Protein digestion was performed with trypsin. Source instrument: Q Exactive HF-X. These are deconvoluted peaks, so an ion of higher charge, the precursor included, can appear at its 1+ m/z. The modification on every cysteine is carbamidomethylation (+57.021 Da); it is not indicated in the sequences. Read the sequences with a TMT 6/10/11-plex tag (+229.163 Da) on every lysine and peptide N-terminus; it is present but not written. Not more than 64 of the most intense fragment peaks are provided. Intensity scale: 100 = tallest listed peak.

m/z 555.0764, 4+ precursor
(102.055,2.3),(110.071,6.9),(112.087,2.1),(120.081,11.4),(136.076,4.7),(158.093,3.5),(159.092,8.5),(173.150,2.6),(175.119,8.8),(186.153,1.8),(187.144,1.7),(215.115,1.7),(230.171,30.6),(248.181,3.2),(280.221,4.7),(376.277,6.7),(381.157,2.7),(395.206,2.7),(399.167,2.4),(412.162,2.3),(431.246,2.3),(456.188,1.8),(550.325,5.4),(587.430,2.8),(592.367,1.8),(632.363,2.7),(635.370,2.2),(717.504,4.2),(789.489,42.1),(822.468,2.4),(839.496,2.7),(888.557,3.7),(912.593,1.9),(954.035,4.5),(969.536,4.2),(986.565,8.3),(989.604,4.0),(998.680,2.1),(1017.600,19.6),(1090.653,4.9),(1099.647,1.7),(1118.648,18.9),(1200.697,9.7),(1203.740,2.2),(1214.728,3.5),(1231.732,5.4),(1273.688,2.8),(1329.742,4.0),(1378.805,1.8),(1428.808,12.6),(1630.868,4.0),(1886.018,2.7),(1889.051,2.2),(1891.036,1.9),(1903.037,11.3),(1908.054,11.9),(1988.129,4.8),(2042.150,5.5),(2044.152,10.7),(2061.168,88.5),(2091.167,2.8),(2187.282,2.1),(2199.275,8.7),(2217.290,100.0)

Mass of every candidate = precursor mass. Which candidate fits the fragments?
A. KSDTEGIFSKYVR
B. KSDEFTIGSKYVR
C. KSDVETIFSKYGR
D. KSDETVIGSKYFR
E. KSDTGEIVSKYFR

Answer: C (KSDVETIFSKYGR). Compare the matched b and y ions: 5 for A, 5 for B, 17 for C, 10 for D and 5 for E.

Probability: 99%
Identified fragments: 175.119 y1, 395.206 y3, 839.496 y5, 986.565 y6, 1099.647 y7, 550.325 y7^2+, 1200.697 y8, 1329.742 y9, 1428.808 y10, 1630.868 y12, 587.430 b1, 789.489 b3, 888.557 b4, 1017.600 b5, 1118.648 b6, 1231.732 b7, 1378.805 b8, 158.093 y1-NH3, 215.115 y2-NH3, 822.468 y5-NH3, 969.536 y6-NH3, 989.604 a5, 1090.653 a6, 1203.740 a7, 2217.290 p, 592.367 int(FSK), 102.055 imm E, 112.087 imm R-NH3, 120.081 imm F, 136.076 imm Y, 230.171 tag ion